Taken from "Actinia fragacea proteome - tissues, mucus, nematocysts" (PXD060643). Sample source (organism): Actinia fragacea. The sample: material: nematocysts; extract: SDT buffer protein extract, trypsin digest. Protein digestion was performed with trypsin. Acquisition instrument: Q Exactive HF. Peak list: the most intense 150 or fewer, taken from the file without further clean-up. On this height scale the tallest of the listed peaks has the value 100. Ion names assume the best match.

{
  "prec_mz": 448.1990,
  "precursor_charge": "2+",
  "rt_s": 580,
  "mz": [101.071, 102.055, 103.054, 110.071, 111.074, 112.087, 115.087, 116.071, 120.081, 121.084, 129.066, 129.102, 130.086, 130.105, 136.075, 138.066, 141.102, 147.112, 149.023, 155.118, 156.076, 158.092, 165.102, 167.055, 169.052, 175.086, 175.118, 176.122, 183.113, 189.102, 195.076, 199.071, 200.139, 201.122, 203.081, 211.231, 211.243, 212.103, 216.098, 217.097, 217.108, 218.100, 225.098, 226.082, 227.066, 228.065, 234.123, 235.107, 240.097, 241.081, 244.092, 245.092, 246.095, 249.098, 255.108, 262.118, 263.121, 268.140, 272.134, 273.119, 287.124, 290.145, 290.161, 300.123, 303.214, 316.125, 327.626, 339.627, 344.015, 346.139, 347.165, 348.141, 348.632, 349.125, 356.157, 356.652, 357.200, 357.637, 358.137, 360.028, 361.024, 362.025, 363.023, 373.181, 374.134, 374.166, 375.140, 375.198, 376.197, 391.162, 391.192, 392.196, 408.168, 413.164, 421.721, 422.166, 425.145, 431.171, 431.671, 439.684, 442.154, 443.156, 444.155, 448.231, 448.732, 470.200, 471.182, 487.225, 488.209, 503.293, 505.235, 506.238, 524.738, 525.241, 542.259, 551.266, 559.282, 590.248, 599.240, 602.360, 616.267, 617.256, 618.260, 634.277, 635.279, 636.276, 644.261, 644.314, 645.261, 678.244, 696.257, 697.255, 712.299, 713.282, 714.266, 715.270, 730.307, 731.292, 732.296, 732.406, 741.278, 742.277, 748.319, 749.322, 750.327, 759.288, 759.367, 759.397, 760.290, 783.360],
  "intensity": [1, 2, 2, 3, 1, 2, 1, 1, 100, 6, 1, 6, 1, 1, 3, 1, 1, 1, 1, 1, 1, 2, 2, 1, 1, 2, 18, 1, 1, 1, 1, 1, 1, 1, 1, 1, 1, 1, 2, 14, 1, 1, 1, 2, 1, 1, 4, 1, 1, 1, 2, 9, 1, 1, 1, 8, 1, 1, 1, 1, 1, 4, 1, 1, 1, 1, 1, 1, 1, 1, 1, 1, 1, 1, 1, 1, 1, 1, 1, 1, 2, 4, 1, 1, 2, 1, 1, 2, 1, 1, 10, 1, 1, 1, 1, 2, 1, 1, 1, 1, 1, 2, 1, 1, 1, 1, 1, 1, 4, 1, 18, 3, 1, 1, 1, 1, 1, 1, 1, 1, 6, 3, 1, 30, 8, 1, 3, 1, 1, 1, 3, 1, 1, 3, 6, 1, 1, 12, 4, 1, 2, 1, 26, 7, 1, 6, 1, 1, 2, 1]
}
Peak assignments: y1 +R 175.118 | y2 +D 290.145 | y3 +T 391.192 | y4 +N 505.235 | y5 +E 634.277 | y6 +N 748.319 | b2 +FN 262.118 | b3 +E 391.162 | y1-NH3 158.092 | y2-H2O 272.134 | y2-NH3 273.119 | y3-H2O 373.181 | y3-NH3 374.166 | y4-H2O 487.225 | y4-NH3 488.209 | y5-H2O 616.267 | y5-NH3 617.256 | y6-H2O 730.307 | y6-NH3 731.292 | b2-NH3 245.092 | b3-NH3 374.134 | a2 234.123 | precursor-NH3 2+ 439.684 | internal-NT 216.098 | internal-NE-H2O 226.082 | internal-NE 244.092 | internal-NEN 358.137 | imm. E 102.055 | imm. R-NH3 112.087 | imm. F 120.081 | imm. F 13C 121.084 | y1 13C 176.122 | b2-NH3 13C 246.095 | b2 13C 263.121 | b3-NH3 13C 375.140 | y3 13C 392.196 | y4 13C 506.238 | y5-NH3 13C 618.260 | y5 13C 635.279 | y5 13C2 636.276 | y6-NH3 13C 732.296 | y6 13C 749.322 | y6 13C2 750.327
Hits: {"FNENTDR": "high, 99%"}
Modified residues: none; Elemental formula: C36H54N12O15; Share of listed intensity explained: 70%; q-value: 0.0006; Order taken from the database: none